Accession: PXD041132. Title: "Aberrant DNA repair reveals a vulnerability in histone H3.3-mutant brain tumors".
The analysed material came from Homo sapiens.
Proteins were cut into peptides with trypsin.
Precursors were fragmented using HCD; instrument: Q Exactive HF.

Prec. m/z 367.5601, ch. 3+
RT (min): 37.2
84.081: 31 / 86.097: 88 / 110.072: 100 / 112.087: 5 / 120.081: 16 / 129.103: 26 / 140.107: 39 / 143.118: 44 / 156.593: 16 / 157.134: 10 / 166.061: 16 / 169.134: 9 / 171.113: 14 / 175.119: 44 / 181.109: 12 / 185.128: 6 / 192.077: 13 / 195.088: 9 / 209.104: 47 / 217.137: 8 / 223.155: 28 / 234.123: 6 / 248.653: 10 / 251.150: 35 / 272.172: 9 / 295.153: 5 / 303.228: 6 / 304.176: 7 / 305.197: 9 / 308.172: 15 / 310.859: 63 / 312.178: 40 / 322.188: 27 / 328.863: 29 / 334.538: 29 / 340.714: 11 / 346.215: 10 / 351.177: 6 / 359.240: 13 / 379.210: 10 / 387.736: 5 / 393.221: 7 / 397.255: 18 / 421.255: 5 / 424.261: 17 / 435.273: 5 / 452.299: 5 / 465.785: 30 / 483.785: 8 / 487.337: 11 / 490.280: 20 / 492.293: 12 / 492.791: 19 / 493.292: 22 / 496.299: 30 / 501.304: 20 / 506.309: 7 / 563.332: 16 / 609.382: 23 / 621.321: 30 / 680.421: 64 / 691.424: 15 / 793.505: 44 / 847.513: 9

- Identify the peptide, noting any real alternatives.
  VAHLALK(+56.03)HR (good)

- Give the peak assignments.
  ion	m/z
imm L/I	86.097
imm H	110.072
imm R-NH3	112.087
a2	143.118
y2²⁺	156.593
int LA-CO	157.134
b2	171.113
y1	175.119
int AH-CO	181.109
int LA	185.128
int AH	209.104
int HL-CO	223.155
y3²⁺	248.653
int HL	251.150
y2-NH3	295.153
y4²⁺	305.197
b3	308.172
y7³⁺	310.859
y2	312.178
int K(+56.03)H	322.188
y8³⁺	334.538
y5²⁺	340.714
int AHLA	393.221
y6²⁺	397.255
b4	421.255
int LK(+56.03)H	435.273
y7²⁺	465.785
b5	492.293
y8-NH3²⁺	492.791
y8-NH3²⁺ M+1	493.292
y3	496.299
y8²⁺	501.304
int ALK(+56.03)H	506.309
y4	609.382
y5	680.421
y6	793.505